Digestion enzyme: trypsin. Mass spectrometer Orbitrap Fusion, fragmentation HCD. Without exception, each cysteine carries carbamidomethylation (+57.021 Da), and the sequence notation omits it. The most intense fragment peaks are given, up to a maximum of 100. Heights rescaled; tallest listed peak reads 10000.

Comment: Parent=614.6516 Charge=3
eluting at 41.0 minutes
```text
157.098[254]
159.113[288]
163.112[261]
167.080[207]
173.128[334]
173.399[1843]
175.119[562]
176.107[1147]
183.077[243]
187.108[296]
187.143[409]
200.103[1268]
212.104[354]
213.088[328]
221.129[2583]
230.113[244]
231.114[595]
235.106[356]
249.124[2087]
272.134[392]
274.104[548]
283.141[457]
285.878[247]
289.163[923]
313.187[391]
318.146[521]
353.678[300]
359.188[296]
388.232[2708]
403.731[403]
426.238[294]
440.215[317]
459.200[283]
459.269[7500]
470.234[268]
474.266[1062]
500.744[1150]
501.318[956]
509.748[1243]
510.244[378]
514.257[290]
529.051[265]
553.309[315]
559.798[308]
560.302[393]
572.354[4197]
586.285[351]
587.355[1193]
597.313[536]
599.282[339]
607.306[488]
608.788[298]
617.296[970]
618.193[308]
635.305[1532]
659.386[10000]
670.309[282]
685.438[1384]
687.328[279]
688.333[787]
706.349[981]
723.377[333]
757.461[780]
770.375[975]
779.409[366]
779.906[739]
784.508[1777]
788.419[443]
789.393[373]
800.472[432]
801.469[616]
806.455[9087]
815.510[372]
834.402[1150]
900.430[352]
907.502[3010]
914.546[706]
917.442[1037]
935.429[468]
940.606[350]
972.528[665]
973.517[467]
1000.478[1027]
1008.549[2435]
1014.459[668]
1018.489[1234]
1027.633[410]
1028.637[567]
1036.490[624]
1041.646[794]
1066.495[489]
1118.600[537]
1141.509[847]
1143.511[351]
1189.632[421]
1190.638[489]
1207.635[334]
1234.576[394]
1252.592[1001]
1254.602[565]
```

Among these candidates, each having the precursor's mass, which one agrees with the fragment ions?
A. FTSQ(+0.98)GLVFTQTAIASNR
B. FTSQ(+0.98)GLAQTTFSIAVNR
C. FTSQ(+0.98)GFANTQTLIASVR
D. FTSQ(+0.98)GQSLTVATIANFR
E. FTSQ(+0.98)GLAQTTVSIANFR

Choice B (FTSQ(+0.98)GLAQTTFSIAVNR). b and y ions that find a matching peak: 5 for A, 15 for B, 2 for C, 2 for D and 12 for E.

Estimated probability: 95%
Annotated peaks:
175.119 y1
200.103 AQ internal
212.104 QT-H2O internal
221.129 a2
230.113 QT internal
231.114 b2-H2O
249.124 b2
272.134 y2-NH3
274.104 SQ(+0.98)G internal
289.163 y2
313.187 LAQ internal
318.146 b3-H2O
388.232 y3
403.731 y7++
459.269 y4
559.798 y10-H2O++
560.302 y10-H2O++ M+1
572.354 y5
617.296 b6-H2O
635.305 b6
659.386 y6
688.333 b7-H2O
706.349 b7
788.419 y15-H2O++
806.455 y7
834.402 b8
907.502 y8
917.442 b9-H2O
1008.549 y9
1018.489 b10-H2O
1036.490 b10
1118.600 y10-H2O
1189.632 y11-H2O
1190.638 y11-H2O M+1
1252.592 b12-H2O